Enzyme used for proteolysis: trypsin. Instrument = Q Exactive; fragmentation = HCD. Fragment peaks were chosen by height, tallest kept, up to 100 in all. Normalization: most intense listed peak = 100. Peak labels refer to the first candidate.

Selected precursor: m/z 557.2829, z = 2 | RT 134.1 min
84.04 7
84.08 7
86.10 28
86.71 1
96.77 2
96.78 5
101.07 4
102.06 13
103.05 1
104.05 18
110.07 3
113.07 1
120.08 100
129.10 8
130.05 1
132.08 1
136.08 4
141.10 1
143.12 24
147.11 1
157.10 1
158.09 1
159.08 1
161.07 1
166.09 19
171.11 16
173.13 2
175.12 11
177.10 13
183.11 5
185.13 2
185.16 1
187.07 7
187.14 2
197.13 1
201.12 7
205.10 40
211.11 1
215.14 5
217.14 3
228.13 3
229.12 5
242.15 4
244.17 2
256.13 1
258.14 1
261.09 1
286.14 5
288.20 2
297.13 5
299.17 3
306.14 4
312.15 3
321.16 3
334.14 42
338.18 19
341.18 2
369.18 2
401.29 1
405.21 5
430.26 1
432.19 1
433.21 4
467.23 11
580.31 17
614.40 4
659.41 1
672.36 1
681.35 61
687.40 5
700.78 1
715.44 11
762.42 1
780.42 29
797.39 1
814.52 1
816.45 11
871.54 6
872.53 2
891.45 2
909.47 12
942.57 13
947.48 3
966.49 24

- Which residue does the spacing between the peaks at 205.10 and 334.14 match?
  A residue mass of 129.04, that of glutamate (E), matches the observed gap of 129.04.

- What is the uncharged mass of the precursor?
  Result 1112.551 Da; calc: (m/z − 1.00728) × 2.

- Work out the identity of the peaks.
  175.12: y1 +R
338.18: y2 +Y
467.23: y3 +E
580.31: y4 +L
681.35: y5 +T
341.18: y5^2
780.42: y6 +V
909.47: y7 +E
966.49: y8 +G
205.10: b2 +FG
334.14: b3 +E
433.21: b4 +V
158.09: y1-17
321.16: y2-17
891.45: y7-18
177.10: a2
306.14: a3
405.21: a4
159.08: GE-28 internal
173.13: VT-28 internal
183.11: VT-18 internal
187.07: GE internal
187.14: TL-28 internal
197.13: TL-18 internal
201.12: VT internal
211.11: EV-18 internal
215.14: TL internal
229.12: EV internal
286.14: GEV internal
84.04: imm(E-18)
86.10: imm(L/I)
102.06: imm(E)
120.08: imm(F)
136.08: imm(Y)

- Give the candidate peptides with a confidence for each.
  FGEVTLEYR
Estimated probability: 99%